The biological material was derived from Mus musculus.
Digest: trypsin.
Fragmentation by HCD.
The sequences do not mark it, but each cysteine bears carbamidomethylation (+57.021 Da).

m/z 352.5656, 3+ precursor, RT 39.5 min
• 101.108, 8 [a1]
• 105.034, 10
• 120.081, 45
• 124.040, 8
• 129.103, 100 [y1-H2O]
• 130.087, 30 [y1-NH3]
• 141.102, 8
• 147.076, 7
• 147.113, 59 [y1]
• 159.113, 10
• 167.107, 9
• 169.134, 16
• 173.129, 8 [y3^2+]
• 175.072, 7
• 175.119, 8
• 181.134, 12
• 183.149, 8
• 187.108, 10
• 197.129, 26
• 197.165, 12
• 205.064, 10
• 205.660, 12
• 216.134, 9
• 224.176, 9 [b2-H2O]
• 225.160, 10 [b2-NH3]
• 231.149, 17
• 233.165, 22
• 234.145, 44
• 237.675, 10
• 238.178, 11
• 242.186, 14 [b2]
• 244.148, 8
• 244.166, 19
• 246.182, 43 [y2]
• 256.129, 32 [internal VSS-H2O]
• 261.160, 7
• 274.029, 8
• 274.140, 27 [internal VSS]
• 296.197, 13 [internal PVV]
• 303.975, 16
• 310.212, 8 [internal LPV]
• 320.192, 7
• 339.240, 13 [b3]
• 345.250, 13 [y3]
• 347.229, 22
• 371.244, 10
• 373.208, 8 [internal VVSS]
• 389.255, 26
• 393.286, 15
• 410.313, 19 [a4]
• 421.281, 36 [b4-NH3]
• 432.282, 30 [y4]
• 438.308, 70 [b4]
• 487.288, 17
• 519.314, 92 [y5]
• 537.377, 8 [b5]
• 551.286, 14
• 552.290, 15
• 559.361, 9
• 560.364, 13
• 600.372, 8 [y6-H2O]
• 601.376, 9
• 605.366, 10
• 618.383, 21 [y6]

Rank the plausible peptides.
KLPVVSSVVK (near certain)
Probably mixed in: KLFIGM(+15.99)ISK, 3+, precursor 351.55. Ions: y2 234.15, y3 347.23, b3 389.26, y5 551.29, b5 559.36